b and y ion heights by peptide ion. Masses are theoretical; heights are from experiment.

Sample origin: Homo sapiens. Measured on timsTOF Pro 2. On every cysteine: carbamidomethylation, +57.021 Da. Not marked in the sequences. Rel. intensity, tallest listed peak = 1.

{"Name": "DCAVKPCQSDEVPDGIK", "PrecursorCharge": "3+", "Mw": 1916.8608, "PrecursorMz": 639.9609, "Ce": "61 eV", "data": {"317.2183": [1.00, "y3"], "959.4680": [0.82, "y9"], "529.2980": [0.78, "y5"], "628.3665": [0.73, "y6"], "672.8087": [0.58, "y12^2"], "1344.6100": [0.53, "y12"], "624.2823": [0.52, "y11^2"], "276.0649": [0.48, "b2"], "260.1969": [0.43, "y2"], "432.2453": [0.41, "y4"], "801.3322": [0.40, "b14^2"], "757.4091": [0.36, "y7"], "347.1020": [0.34, "b3"], "544.2669": [0.33, "y10^2"], "872.4360": [0.33, "y8"], "1247.5573": [0.28, "y11"], "1087.5266": [0.26, "y10"], "831.3488": [0.09, "b7"]}}

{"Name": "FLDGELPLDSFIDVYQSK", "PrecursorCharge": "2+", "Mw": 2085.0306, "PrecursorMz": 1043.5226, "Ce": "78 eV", "data": {"525.2667": [1.00, "y4"], "376.1867": [0.85, "b3"], "1314.6576": [0.66, "y11"], "433.2082": [0.65, "b4"], "1087.5306": [0.56, "b10"], "562.2507": [0.47, "b5"], "1411.7103": [0.45, "y12"], "675.3348": [0.38, "b6"], "739.3621": [0.35, "y6"], "1086.5466": [0.26, "y9"], "852.4462": [0.19, "y7"], "999.5146": [0.10, "y8"]}}

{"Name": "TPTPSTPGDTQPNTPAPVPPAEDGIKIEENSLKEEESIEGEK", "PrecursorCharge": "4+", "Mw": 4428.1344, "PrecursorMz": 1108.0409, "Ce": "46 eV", "data": {"662.3356": [1.00, "y6"], "1138.5607": [0.97, "y20^2"], "585.2878": [0.95, "b6"], "147.1128": [0.91, "y1"], "1287.1268": [0.83, "y23^2"], "1335.6532": [0.83, "y24^2"], "1083.4952": [0.82, "b11"], "333.1768": [0.81, "y3"], "462.2195": [0.77, "y4"], "525.2353": [0.74, "y9^2"], "589.2828": [0.74, "y10^2"], "484.2402": [0.71, "b5"], "1517.7588": [0.70, "y28^2"], "1238.6005": [0.64, "y22^2"], "1177.5582": [0.62, "y10"], "854.3890": [0.61, "b9"], "1862.8866": [0.58, "y16"], "1395.6387": [0.53, "b14"], "682.3406": [0.52, "b7"], "1294.5909": [0.51, "b13"], "575.3035": [0.47, "y5"], "1491.7173": [0.47, "y13"], "1049.4634": [0.45, "y9"], "199.1077": [0.42, "b2"], "955.4367": [0.40, "b10"], "920.4207": [0.35, "y8"], "1749.8025": [0.26, "y15"], "1845.8971": [0.23, "y34^2"], "791.3781": [0.14, "y7"], "1990.9816": [0.14, "y17"], "1620.7599": [0.13, "y14"], "1953.9552": [0.13, "b20"], "1563.7285": [0.12, "b16"]}}

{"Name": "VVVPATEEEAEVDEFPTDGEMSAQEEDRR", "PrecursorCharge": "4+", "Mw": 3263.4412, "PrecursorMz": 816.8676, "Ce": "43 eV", "data": {"166.1137": [1.00, "y2^2"], "199.1441": [0.46, "b2"], "331.2201": [0.37, "y2"], "762.3232": [0.27, "y13^2"], "654.2859": [0.27, "y11^2"], "298.2125": [0.25, "b3"], "810.8495": [0.24, "y14^2"], "175.1190": [0.24, "y1"], "446.2470": [0.23, "y3"]}}